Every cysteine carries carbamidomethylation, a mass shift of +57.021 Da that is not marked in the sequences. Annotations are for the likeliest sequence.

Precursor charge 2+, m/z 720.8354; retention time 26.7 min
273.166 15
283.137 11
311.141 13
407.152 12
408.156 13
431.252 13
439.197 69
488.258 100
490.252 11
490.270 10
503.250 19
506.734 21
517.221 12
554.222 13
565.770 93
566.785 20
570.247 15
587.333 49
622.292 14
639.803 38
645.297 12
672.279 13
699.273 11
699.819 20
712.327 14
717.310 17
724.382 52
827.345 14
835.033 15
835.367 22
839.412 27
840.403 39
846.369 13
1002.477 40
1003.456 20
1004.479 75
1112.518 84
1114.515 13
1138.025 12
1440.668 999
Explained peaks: y5 488.258, y6 +V 587.333, y7 +H 724.382, y8 +D 839.412, y9 +Y 1002.477, y10++ +Q 565.770, b2 +YF 311.141, b3 +Q 439.197, y10-H2O 1112.518, b5-H2O 699.273, precursor-NH3++ 712.327, precursor 1440.668, FQYD internal 554.222
Potential peptides:
1. YFQYDHVGQGAR, 99%
Theoretical neutral mass: 1439.6582 Da; Mass error: -1.4 ppm; Backbone bonds with an ion: 6 of 11; Observed mass: 1439.656 Da

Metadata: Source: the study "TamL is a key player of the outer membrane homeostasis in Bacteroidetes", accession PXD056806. The sample was sourced from Flavobacterium johnsoniae. Experimental condition: medium: CYE medium. Cleaved with trypsin. The measurements were made on timsTOF Pro.